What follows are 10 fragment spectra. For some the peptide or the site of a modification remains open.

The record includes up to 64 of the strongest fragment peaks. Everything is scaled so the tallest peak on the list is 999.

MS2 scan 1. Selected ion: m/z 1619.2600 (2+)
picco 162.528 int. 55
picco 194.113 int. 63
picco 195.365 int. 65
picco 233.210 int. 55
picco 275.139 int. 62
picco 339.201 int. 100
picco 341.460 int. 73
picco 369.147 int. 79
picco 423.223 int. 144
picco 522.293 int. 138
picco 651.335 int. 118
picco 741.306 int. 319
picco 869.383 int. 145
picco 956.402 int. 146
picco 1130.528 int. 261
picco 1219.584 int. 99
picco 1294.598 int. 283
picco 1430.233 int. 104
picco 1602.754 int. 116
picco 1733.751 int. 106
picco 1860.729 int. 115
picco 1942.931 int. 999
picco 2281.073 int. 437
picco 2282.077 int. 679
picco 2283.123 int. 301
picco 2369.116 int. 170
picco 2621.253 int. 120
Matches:
  GYEDYLQSPLQPLMDNLESQTYEVFEK selected as M+1, probability 0.80
  GYEDYLQSPLQPLMDN(+0.98)LESQTYEVFEK, probability 0.10
The 1 Da shift has two readings: isotope or deamidation.
Peak identities, taking the likeliest candidate:
423.223 y3
522.293 y4
651.335 y5
1130.528 y9
1942.931 y16
2281.073 y19
741.306 b6
869.383 b7
956.402 b8
1294.598 b11
1733.751 b15-17
339.201 internal PLQ
2282.077 y19 13C

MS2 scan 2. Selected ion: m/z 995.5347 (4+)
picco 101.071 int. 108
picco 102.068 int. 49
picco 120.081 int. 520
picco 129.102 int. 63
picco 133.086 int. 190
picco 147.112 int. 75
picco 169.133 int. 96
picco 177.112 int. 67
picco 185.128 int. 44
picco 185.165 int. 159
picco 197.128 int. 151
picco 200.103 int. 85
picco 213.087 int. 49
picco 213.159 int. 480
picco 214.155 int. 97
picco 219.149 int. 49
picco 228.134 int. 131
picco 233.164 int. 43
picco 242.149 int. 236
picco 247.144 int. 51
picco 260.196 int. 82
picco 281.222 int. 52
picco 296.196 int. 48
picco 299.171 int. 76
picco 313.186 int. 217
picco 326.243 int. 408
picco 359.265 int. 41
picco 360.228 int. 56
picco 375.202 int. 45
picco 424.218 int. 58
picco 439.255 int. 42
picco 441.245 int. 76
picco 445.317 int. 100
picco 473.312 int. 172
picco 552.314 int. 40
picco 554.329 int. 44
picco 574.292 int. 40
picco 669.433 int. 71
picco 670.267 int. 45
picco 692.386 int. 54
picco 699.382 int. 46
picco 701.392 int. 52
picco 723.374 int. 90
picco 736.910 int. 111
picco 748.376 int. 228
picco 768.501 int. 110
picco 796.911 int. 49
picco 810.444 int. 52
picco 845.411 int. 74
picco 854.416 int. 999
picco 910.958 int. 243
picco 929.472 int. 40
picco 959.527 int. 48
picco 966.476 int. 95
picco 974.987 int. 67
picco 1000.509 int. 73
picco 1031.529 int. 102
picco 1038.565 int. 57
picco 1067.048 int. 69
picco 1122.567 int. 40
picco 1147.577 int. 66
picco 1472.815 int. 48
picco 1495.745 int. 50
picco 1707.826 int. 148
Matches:
  VLIFPVVQQFTEAFVQALQIPDGPTSDSGFKMEVLK, probability 0.90
Monoisotopic mass: 3978.0853 Da
Error: +6.1 ppm
Matched intensity: 82%
Peak identities:
147.112 y1
260.196 y2
359.265 y3
1038.565 y9
1495.745 y14
748.376 y14^2+
1707.826 y16
854.416 y16^2+
910.958 y17^2+
974.987 y18^2+
1031.529 y19^2+
1067.048 y20^2+
213.159 b2
326.243 b3
473.312 b4
669.433 b6
768.501 b7
1472.815 b13
129.102 y1-18
845.411 y16-18^2+
966.476 y18-17^2+
1122.567 y21-17^2+
185.165 a2
445.317 a4
169.133 internal PV-28
185.128 internal AL
197.128 internal PV
200.103 internal QA
213.087 internal PD
214.155 internal LQ-28
219.149 internal FV-28
228.134 internal VQ
242.149 internal LQ
247.144 internal FV
296.196 internal PVV
299.171 internal VQA
313.186 internal QAL
375.202 internal FVQ
441.245 internal QALQ
552.314 internal PVVQQ
699.382 internal PVVQQF
101.071 immonium Q
120.081 immonium F

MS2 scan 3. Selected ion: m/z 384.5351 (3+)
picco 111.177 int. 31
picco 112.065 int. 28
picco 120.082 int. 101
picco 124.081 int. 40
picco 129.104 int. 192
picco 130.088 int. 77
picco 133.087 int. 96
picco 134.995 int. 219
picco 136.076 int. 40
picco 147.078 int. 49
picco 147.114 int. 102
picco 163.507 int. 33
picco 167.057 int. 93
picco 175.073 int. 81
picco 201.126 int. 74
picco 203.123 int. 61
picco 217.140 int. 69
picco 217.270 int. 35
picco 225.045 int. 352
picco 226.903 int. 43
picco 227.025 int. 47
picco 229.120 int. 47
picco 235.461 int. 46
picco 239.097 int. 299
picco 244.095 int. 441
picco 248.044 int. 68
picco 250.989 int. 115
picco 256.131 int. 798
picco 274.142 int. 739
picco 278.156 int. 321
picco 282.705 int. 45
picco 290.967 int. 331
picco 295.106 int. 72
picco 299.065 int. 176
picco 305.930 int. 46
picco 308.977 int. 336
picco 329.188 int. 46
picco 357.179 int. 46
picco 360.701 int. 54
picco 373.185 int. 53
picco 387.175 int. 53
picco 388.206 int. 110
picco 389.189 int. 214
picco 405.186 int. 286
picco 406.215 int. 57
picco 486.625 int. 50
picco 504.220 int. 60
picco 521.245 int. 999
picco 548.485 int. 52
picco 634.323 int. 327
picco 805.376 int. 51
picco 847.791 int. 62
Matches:
  SSVMLLDQMK, probability 0.99
Monoisotopic mass: 1150.5726 Da
Error: +9.4 ppm
Matched intensity: 61%
Peak identities:
147.114 y1
278.156 y2
406.215 y3
521.245 y4
634.323 y5
175.073 b2
274.142 b3
405.186 b4
129.104 y1-18
130.088 y1-17
388.206 y3-18
389.189 y3-17
504.220 y4-17
256.131 b3-18
387.175 b4-18
147.078 a2
201.126 internal LD-28
229.120 internal LD
244.095 internal DQ
357.179 internal LDQ

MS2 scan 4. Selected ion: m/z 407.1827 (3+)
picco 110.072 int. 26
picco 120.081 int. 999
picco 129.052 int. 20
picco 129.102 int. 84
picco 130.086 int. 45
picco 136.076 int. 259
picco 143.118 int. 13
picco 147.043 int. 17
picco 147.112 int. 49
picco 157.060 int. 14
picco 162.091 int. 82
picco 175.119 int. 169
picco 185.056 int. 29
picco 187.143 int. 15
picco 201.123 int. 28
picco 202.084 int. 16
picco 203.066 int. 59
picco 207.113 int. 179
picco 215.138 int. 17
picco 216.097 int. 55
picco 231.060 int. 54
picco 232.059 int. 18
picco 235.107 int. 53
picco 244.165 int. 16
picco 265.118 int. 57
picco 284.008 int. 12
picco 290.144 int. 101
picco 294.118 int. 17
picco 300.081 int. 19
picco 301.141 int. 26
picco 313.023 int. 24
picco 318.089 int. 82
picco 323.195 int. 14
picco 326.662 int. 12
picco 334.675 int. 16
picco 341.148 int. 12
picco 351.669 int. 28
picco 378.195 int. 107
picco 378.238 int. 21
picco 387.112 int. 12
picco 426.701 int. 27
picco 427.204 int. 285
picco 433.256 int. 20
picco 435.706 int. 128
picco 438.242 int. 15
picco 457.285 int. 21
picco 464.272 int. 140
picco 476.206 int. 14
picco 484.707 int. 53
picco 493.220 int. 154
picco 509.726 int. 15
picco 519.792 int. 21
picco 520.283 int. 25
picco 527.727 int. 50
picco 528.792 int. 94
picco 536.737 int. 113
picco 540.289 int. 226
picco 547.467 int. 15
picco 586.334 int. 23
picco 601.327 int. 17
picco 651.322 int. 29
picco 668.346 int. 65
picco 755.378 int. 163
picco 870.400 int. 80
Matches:
  FSN(+0.98)DSQLHDR, probability 0.99
Monoisotopic mass: 1218.5265 Da
Error: -0.2 ppm
Matched intensity: 69%
Peak identities:
175.119 y1
290.144 y2
427.204 y3
540.289 y4
668.346 y5
334.675 y5^2+
755.378 y6
378.195 y6^2+
870.400 y7
435.706 y7^2+
493.220 y8^2+
536.737 y9^2+
235.107 b2
651.322 y5-17
426.701 y7-18^2+
484.707 y8-17^2+
527.727 y9-18^2+
207.113 a2
185.056 internal SN(+0.98)-18
203.066 internal SN(+0.98)
216.097 internal SQ
231.060 internal N(+0.98)D
110.072 immonium H
120.081 immonium F

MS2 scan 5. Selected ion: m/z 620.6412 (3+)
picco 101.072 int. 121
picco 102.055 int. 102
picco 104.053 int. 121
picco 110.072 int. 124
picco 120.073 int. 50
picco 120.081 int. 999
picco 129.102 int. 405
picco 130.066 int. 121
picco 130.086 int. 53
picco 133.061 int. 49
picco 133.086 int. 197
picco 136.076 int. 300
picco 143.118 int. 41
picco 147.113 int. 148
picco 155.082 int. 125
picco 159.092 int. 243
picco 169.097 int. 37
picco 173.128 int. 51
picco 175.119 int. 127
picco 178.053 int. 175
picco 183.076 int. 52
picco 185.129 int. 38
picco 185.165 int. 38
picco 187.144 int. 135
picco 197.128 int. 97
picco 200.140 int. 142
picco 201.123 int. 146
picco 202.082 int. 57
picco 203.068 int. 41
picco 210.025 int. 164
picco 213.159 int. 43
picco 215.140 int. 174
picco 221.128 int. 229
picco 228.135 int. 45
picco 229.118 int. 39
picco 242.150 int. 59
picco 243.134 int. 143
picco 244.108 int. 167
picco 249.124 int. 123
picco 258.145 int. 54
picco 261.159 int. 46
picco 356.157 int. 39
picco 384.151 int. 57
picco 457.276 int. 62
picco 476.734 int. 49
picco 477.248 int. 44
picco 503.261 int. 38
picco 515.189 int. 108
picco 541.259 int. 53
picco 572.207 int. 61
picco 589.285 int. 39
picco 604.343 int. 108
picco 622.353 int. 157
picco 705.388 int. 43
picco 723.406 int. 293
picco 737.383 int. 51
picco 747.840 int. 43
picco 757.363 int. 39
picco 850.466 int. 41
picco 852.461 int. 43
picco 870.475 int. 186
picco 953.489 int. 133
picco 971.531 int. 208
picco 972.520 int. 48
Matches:
  EASNMGWLTFTFSLQK, probability 0.90
Monoisotopic mass: 1858.8924 Da
Error: +5.0 ppm
Matched intensity: 64%
Peak identities:
147.113 y1
622.353 y5
723.406 y6
870.475 y7
971.531 y8
129.102 y1-18
130.086 y1-17
258.145 y2-17
457.276 y4-18
604.343 y5-18
705.388 y6-18
852.461 y7-18
183.076 b2-18
384.151 b4-18
515.189 b5-18
572.207 b6-18
102.055 a1
173.128 internal SL-28
187.144 internal LT-28
197.128 internal LT-18
201.123 internal SL
202.082 internal SN
215.140 internal LT
221.128 internal TF-28
242.150 internal LQ
244.108 internal GW
249.124 internal TF
101.072 immonium Q
104.053 immonium M
120.081 immonium F
159.092 immonium W

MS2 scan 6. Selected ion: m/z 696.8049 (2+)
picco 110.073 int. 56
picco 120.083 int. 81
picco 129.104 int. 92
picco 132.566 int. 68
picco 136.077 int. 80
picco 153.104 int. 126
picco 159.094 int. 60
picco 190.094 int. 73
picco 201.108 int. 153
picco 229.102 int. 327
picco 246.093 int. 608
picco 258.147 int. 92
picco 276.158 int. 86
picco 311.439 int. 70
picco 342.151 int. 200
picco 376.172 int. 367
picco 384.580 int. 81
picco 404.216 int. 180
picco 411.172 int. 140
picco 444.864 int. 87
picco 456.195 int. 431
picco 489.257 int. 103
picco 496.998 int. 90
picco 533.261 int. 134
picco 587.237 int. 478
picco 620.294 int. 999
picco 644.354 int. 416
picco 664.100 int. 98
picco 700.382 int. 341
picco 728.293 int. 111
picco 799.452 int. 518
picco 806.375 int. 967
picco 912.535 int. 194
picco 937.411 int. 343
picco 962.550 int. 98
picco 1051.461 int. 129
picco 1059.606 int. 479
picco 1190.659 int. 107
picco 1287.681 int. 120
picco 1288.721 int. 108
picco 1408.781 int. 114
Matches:
  (-17.03)-QVMNMWSEQEK, probability 0.99
Monoisotopic mass: 1391.5850 Da
Error: +7.4 ppm
Matched intensity: 51%
Peak identities:
276.158 y2
404.216 y3
533.261 y4
620.294 y5
806.375 y6
937.411 y7
1051.461 y8
342.151 b3
456.195 b4
587.237 b5
129.104 y1-18
258.147 y2-18
246.093 internal MN
159.094 immonium W

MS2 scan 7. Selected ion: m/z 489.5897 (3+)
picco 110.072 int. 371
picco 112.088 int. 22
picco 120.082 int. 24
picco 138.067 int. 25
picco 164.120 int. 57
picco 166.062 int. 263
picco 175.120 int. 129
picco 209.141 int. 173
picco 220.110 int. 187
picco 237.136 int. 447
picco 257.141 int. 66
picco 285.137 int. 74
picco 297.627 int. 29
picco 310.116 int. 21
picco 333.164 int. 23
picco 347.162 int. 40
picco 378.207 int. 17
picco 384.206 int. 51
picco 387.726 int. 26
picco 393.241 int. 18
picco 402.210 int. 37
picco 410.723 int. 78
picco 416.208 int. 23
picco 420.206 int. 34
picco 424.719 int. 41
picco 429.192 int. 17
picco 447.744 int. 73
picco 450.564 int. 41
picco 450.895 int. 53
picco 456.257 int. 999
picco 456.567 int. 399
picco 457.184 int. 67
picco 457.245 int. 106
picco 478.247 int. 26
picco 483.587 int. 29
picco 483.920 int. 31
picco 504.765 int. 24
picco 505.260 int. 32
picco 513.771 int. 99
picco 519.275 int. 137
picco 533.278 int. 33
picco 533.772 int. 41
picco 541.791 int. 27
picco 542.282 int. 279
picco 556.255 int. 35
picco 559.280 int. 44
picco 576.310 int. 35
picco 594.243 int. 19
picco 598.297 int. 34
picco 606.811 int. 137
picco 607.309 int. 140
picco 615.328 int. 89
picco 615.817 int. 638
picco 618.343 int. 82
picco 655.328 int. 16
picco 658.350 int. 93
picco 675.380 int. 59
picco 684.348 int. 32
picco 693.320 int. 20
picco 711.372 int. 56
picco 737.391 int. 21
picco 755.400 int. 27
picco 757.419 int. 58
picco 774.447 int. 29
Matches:
  VHFGN(+0.98)HVVMNRR, probability 0.99
Monoisotopic mass: 1465.7361 Da
Error: +7.6 ppm
Matched intensity: 72%
Peak identities:
175.120 y1
576.310 y4
675.380 y5
774.447 y6
387.726 y6^2+
456.257 y7^2+
513.771 y8^2+
542.282 y9^2+
615.817 y10^2+
684.348 y11^2+
456.567 y11^3+
237.136 b2
384.206 b3
556.255 b5
693.320 b6
347.162 b6^2+
559.280 y4-17
658.350 y5-17
757.419 y6-17
447.744 y7-17^2+
505.260 y8-17^2+
533.772 y9-17^2+
607.309 y10-17^2+
209.141 a2
483.587 precursor-18^3+
257.141 internal HF-28
285.137 internal HF
310.116 internal GN(+0.98)H
457.184 internal HFGN(+0.98)
110.072 immonium H
112.088 immonium R-17
120.082 immonium F
483.920 precursor-18^3+ 13C

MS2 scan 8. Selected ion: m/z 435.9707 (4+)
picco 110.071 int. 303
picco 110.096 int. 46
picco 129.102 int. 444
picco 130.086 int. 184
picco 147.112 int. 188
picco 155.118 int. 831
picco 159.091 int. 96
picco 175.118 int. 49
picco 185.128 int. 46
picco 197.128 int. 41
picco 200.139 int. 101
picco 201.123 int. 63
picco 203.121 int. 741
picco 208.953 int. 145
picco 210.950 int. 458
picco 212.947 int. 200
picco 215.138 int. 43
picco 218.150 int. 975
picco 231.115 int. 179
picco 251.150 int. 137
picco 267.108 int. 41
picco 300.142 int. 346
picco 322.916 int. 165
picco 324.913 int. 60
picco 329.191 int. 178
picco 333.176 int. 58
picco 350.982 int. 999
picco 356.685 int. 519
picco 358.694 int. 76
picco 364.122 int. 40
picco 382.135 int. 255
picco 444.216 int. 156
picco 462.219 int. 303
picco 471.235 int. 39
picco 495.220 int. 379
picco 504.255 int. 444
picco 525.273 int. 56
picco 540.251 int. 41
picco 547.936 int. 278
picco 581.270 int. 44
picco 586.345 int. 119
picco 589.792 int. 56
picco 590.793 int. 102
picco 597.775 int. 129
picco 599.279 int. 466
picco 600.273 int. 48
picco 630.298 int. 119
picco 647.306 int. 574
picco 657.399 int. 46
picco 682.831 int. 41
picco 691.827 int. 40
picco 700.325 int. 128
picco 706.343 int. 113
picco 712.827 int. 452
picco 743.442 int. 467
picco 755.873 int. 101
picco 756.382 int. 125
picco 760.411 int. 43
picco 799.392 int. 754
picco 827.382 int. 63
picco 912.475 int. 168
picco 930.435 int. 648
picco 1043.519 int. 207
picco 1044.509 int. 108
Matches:
  VMVDRELADIHEDAK, probability 0.99
Monoisotopic mass: 1739.8512 Da
Error: +1.4 ppm
Matched intensity: 45%
Peak identities:
147.112 y1
218.150 y2
333.176 y3
462.219 y4
599.279 y5
300.142 y5^2+
356.685 y6^2+
827.382 y7
706.343 y12^2+
471.235 y12^3+
755.873 y13^2+
504.255 y13^3+
547.936 y14^3+
231.115 b2
129.102 y1-18
130.086 y1-17
200.139 y2-18
201.123 y2-17
581.270 y5-18
203.121 a2
364.122 internal HED-18
382.135 internal HED
495.220 internal DIHE
110.071 immonium H

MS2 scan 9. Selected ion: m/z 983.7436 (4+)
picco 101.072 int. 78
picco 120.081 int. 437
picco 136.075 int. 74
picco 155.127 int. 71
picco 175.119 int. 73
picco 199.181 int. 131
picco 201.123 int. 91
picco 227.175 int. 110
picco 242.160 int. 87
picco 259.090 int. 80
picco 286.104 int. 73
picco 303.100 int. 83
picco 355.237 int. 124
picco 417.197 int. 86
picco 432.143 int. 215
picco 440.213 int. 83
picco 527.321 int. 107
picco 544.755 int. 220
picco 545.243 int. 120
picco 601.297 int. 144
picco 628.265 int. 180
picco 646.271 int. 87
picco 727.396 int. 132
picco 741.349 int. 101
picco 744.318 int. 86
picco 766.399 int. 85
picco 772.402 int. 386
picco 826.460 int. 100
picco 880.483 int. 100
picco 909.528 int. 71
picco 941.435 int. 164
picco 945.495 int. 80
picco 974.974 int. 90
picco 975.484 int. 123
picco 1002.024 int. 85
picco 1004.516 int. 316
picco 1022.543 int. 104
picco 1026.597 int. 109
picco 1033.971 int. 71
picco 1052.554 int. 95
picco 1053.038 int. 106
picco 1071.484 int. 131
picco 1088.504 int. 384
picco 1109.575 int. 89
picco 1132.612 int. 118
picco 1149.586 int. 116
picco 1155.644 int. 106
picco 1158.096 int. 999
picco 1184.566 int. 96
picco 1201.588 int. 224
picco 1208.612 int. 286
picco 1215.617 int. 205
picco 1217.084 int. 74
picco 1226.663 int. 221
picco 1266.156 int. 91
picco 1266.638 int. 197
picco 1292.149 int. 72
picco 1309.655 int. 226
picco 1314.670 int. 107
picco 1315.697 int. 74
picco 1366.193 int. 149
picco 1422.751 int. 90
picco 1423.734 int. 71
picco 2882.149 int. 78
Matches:
  ILQGNEN(+0.98)GNFIISTDPNTNEGVLC(+57.02)VVKPLNYEVNR, probability 0.75
  ILQGN(+0.98)ENGNFIISTDPNTNEGVLC(+57.02)VVKPLNYEVNR, probability 0.15
  other, probability 0.10
The site of the modification is ambiguous.
Peak identities, taking the likeliest candidate:
175.119 y1
1004.516 y8
1132.612 y9
880.483 y15^2+
1002.024 y17^2+
1052.554 y18^2+
1109.575 y19^2+
1158.096 y20^2+
772.402 y20^3+
1215.617 y21^2+
1309.655 y23^2+
1366.193 y24^2+
1422.751 y25^2+
227.175 b2
355.237 b3
941.435 b9
1088.504 b10
1201.588 b11
1314.670 b12
1149.586 y20-17^2+
1071.484 b10-17
1184.566 b11-17
199.181 a2
201.123 internal IS
417.197 internal ISTD
101.072 immonium Q
120.081 immonium F
136.075 immonium Y

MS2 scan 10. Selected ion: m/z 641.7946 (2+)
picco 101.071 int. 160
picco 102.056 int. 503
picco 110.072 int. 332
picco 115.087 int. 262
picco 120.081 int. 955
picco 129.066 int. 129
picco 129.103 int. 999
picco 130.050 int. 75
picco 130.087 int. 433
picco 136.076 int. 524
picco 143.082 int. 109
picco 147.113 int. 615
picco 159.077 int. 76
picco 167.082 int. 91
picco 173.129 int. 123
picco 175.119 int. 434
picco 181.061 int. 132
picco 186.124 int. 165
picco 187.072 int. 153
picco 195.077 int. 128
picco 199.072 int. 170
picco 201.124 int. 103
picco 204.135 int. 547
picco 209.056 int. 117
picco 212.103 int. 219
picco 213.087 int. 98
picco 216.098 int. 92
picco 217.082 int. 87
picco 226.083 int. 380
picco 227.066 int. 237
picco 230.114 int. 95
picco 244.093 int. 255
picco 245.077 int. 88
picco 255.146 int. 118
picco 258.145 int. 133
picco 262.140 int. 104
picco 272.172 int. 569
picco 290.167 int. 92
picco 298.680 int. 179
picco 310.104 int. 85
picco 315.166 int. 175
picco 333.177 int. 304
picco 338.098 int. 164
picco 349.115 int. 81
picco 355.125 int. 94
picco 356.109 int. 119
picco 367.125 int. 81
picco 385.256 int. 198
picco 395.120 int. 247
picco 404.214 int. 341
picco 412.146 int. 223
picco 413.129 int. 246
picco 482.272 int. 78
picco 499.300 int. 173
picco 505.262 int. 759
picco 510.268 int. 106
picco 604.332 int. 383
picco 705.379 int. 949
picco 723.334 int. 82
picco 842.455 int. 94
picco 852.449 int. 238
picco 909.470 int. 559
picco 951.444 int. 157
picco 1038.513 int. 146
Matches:
  ENEGFTVTAEGK selected as M+1, probability 0.55
  EN(+0.98)EGFTVTAEGK, probability 0.30
The 1 Da shift has two readings: isotope or deamidation.
Peak identities, taking the likeliest candidate:
147.113 y1
204.135 y2
333.177 y3
404.214 y4
505.262 y5
604.332 y6
705.379 y7
852.449 y8
909.470 y9
1038.513 y10
244.093 b2
129.103 y1-18
130.087 y1-17
186.124 y2-18
315.166 y3-18
226.083 b2-18
227.066 b2-17
355.125 b3-18
356.109 b3-17
412.146 b4-18
413.129 b4-17
102.056 a1
216.098 a2
159.077 internal EG-28
173.129 internal TV-28
187.072 internal EG
201.124 internal TV
120.081 immonium F

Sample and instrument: Taxonomy: Homo sapiens. The enzyme used for digestion was trypsin. Peptides were fragmented with HCD.